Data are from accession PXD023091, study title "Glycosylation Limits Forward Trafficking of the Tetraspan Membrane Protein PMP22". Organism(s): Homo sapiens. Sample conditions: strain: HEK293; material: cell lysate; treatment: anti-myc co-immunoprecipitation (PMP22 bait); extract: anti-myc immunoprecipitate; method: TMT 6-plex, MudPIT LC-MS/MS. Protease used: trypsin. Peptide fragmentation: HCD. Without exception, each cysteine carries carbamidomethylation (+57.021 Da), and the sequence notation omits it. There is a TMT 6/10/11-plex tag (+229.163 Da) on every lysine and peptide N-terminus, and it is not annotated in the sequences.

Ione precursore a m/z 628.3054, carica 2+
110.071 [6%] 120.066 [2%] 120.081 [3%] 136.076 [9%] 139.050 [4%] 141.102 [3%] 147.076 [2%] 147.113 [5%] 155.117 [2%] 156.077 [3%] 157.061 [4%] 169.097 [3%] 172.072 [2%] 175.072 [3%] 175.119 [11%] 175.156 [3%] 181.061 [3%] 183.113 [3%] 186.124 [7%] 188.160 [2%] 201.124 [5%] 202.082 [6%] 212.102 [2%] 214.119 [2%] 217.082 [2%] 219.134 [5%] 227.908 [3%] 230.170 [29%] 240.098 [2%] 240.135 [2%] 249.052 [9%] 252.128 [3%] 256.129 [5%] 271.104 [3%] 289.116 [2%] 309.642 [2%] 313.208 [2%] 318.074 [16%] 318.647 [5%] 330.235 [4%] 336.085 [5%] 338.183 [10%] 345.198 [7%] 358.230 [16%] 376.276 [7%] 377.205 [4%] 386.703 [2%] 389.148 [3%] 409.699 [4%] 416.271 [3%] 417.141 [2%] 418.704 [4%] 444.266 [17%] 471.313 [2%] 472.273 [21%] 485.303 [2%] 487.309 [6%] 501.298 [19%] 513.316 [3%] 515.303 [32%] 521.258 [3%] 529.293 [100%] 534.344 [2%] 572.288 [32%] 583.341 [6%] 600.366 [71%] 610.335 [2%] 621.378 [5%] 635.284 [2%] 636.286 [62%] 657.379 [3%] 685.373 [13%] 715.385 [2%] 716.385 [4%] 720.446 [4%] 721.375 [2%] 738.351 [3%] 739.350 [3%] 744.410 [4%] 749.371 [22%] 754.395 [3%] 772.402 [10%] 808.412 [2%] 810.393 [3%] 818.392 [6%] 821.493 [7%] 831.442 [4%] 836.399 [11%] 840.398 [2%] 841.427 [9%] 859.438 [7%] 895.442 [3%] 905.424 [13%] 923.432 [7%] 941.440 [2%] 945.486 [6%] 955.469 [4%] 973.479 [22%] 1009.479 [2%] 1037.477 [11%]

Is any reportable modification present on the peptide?
Yes, list oxidation on M1.

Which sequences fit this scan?
M[Oxidation]SGDLSSNVT
Estimated confidence: high

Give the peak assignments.
ion	m/z
y1	120.066
y2-18	201.124
y2	219.134
whole tag	230.170
b1	377.205
b3	521.258
b4-64	572.288
b4	636.286
b5-64	685.373
a5	721.375
b5	749.371
b6-64	772.402
a6	808.412
b6-18	818.392
b6	836.399
b7-64	859.438
a7	895.442
b7-18	905.424
b7	923.432
b8-64	973.479
a8	1009.479
b8	1037.477

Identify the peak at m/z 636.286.
m/z 636.286 corresponds to b4, i.e. the first 4 residues (MSGD), charge 1+.

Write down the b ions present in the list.
b1, b3, b4, b5, b6, b7 and b8.

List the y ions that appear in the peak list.
y1 and y2.

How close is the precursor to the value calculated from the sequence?
A theoretical m/z of 628.3055 puts the error at -0.2 ppm.